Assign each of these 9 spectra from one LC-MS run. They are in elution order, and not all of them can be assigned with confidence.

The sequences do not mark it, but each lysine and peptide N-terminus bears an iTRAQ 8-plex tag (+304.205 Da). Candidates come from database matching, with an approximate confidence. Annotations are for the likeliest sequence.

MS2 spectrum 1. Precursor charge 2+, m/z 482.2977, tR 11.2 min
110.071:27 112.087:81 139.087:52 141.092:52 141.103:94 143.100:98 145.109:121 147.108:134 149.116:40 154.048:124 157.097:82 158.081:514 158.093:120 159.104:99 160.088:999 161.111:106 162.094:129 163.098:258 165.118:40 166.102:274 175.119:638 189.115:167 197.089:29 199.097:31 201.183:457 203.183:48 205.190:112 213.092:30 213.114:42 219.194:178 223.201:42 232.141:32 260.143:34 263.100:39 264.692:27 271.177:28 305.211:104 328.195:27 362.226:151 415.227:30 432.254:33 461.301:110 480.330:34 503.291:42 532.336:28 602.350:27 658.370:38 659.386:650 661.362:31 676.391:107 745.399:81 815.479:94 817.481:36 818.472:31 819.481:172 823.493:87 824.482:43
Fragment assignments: 175.119 is y_1 | 432.254 is y_4 | 503.291 is y_5 | 461.301 is b_2 | 532.336 is b_3 | 676.391 is b_5 | 158.093 is y_1-17 | 271.177 is y_2-17 | 328.195 is y_3-17 | 415.227 is y_4-17 | 112.087 is imm(R-17) | 305.211 is cleaved tag
Top candidate: GVASGLR
Match confidence: 0.50
Competing matches: none

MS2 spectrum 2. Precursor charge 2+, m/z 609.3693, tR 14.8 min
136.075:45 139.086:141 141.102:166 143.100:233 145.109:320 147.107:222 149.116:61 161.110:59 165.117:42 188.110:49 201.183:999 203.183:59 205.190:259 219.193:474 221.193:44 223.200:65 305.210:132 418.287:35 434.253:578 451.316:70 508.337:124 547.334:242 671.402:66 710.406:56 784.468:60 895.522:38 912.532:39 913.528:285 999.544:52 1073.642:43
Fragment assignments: no assignments
Top candidate: no reliable match

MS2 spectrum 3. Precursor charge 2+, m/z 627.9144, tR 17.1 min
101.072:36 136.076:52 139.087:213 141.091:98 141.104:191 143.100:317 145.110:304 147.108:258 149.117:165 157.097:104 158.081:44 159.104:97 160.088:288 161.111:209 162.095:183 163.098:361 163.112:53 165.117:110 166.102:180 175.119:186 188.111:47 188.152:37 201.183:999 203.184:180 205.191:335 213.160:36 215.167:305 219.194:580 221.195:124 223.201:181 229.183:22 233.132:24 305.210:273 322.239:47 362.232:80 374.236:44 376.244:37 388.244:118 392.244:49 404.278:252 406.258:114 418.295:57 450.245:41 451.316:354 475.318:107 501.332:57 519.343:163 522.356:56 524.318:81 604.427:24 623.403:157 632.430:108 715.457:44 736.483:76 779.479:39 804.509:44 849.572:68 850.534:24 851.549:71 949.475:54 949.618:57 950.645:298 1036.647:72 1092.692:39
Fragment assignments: no assignments
Top candidate: unassigned

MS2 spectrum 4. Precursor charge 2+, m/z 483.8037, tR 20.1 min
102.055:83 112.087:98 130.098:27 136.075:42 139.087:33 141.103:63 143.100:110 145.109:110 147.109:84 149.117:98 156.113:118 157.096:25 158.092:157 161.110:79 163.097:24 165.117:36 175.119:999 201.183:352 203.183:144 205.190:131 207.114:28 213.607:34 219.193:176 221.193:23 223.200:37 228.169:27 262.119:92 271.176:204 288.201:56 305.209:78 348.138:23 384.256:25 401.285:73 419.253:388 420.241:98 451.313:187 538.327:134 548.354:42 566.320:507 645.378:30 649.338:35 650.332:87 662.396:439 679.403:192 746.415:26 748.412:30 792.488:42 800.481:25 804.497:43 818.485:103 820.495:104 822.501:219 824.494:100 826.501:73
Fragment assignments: no assignments
Top candidate: unknown

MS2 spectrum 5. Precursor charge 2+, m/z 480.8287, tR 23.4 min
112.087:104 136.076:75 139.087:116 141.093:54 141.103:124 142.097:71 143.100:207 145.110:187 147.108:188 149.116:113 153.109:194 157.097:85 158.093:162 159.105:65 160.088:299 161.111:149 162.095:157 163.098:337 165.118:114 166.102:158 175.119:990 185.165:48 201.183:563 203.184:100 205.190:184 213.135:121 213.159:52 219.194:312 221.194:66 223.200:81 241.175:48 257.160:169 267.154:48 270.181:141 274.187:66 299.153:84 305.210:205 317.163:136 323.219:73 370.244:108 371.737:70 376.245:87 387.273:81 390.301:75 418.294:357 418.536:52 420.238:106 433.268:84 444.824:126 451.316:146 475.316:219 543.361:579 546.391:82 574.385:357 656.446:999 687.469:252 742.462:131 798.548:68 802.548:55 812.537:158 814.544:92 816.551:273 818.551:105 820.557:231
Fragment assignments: no assignments
Top candidate: no peptide assigned

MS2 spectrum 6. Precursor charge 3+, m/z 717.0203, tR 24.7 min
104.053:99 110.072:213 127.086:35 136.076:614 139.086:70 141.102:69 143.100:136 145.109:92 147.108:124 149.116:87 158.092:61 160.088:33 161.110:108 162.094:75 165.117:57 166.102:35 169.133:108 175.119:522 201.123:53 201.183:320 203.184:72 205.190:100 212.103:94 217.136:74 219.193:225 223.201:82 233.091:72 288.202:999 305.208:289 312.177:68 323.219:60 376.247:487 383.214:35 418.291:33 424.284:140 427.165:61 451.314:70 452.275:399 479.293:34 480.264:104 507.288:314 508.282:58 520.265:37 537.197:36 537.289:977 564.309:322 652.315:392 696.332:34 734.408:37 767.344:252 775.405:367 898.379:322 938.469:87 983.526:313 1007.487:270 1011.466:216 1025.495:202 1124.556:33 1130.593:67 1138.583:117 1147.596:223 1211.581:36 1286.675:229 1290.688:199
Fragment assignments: no assignments
Top candidate: not identified

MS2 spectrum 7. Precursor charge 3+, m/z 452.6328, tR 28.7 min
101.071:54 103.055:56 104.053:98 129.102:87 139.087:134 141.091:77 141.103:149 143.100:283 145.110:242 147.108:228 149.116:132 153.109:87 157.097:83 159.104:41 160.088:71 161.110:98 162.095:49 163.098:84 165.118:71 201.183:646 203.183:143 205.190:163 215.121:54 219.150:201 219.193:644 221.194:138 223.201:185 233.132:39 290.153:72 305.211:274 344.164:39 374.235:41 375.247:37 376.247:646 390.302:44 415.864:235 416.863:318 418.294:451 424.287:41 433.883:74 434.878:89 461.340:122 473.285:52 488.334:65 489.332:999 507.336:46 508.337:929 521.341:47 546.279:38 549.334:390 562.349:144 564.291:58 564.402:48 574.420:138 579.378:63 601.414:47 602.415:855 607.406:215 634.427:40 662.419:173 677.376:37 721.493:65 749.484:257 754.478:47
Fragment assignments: no assignments
Top candidate: not identified

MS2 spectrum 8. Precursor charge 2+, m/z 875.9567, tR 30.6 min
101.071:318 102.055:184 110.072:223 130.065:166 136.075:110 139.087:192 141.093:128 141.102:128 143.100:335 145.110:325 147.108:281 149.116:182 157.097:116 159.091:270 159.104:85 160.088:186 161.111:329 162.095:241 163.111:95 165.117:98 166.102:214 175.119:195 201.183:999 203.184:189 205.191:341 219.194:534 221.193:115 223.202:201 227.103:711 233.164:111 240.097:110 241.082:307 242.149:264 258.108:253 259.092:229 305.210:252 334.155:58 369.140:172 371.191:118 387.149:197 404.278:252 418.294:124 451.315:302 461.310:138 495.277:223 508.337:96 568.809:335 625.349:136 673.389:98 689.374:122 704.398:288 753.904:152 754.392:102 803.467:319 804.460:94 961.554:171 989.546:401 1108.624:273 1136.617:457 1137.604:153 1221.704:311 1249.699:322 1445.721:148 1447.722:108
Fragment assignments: no assignments
Top candidate: no peptide assigned

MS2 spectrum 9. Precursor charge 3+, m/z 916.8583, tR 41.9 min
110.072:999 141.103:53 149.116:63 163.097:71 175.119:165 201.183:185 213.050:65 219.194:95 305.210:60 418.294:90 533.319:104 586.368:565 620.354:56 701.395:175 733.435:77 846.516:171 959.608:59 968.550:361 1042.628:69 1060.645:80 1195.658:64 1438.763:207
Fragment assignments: no assignments
Top candidate: no reliable match

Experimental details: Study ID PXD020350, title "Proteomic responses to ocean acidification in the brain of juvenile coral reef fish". Sampled organism(s): Acanthochromis polyacanthus. Sample conditions: material: whole brain; time: juvenile, 5 weeks old; extract: protein, tryptic peptides, SCX fractionated; mixed channels: control and elevated CO2 (short-term, long-term, inter-generational) for sensitive and tolerant parental phenotypes. The proteins had been digested by trypsin. Data acquired on Q Exactive HF.